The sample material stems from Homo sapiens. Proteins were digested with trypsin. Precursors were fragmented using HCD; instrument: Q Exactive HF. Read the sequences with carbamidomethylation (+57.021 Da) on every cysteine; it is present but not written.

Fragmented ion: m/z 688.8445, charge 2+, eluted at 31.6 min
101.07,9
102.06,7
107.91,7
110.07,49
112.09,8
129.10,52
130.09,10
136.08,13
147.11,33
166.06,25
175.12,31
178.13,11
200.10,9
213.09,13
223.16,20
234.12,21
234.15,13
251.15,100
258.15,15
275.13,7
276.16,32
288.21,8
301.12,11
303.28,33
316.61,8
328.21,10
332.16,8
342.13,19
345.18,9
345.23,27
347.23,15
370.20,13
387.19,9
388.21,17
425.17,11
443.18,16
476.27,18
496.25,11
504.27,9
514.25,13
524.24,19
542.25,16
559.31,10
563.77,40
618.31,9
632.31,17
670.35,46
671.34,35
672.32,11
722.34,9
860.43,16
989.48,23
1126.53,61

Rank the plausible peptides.
#1 LHHELENVEEK - confident

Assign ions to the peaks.
251.15 [b2], 1126.53 [y9], 129.10 [y1-H2O], 110.07 [immonium H], 563.77 [y9²⁺], 147.11 [y1], 276.16 [y2], 989.48 [y8], 223.16 [a2], 632.31 [y10²⁺], 388.21 [b3], 860.43 [y7], 258.15 [y2-H2O], 370.20 [b3-H2O], 130.09 [y1-NH3], 387.19 [y3-H2O], 618.31 [y5], 504.27 [y4], 275.13 [internal HH], 102.06 [immonium E]

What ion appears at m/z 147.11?
The ion y1 gives the peak at m/z 147.11; it corresponds to the last residue (K), charge 1+.

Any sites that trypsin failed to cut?
No site was missed.

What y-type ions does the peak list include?
y1, y2, y4, y5, y7, y8, y9 and y10.